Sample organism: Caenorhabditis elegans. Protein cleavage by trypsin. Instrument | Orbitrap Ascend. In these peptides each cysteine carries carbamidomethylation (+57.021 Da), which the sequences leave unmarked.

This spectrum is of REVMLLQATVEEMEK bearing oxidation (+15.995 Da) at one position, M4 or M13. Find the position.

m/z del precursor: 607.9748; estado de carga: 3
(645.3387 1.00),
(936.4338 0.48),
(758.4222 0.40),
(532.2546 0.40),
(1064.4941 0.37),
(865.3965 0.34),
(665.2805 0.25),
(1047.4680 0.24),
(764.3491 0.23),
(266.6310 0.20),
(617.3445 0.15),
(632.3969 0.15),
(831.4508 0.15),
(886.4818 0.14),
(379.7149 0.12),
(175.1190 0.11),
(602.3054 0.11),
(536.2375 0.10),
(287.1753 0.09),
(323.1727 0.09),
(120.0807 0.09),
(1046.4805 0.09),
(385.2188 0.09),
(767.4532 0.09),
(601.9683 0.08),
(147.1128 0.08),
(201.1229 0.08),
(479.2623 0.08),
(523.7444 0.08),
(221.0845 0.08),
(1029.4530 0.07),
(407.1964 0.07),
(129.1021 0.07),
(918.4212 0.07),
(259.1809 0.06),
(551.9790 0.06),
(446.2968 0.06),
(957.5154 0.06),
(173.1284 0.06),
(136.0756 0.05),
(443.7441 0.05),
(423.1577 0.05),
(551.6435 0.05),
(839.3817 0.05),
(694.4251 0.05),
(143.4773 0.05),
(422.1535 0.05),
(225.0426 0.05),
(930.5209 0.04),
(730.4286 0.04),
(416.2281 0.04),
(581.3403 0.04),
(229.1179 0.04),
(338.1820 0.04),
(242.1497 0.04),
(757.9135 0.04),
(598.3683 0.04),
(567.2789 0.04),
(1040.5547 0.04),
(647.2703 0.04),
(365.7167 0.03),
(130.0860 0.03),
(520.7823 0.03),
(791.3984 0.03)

A fit to b5+ at 645.3387, b6+ at 758.4222 and y8+ at 936.4338 is obtained with M4 and not with M13. The peptide is REVM(+15.99)LLQATVEEMEK, with the modification on M4.

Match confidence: very strong, 99%
Matched peaks: 147.1128: y1+ +K; 407.1964: y3+ +ME; 536.2375: y4+ +E; 665.2805: y5+ +E; 764.3491: y6+ +V; 865.3965: y7+ +T; 936.4338: y8+ +A; 1064.4941: y9+ +Q; 385.2188: b3+ +REV; 532.2546: b4+ +M(+15.99); 266.6310: b4++; 645.3387: b5+ +L; 323.1727: b5++; 758.4222: b6+ +L; 379.7149: b6++; 886.4818: b7+ +Q; 443.7441: b7++; 957.5154: b8+ +A; 479.2623: b8++; 129.1021: y1-H2O+; 130.0860: y1-NH3+; 647.2703: y5-H2O+; 918.4212: y8-H2O+; 1046.4805: y9-H2O+; 1047.4680: y9-NH3+; 523.7444: y9-H2O++; 581.3403: b5-CH4SO+; 694.4251: b6-CH4SO+; 1040.5547: b9-H2O+; 520.7823: b9-H2O++; 617.3445: a5+; 730.4286: a6+; 601.9683: precursor-H2O+++; 173.1284: int(TV-CO); 201.1229: int(TV); 229.1179: int(EV); 242.1497: int(LQ); 602.3054: precursor-H2O+++ isotope